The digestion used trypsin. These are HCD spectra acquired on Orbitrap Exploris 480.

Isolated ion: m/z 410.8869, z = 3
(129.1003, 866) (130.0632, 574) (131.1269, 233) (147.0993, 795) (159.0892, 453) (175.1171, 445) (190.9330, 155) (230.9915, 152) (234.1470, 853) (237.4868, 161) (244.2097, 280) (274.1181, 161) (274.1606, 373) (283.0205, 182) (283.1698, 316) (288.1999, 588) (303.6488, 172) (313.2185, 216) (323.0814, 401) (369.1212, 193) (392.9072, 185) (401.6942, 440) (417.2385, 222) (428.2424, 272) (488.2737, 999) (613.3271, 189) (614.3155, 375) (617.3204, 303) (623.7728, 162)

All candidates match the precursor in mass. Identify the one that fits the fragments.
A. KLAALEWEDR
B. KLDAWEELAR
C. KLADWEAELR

KLADWEAELR, option C.

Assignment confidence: 0.99
Peak labels: imm W = 159.0892, y1 = 175.1171, y2 = 288.1999, b3 = 313.2185, y3 = 417.2385, b4 = 428.2424, y4 = 488.2737, b5 = 614.3155, y5 = 617.3204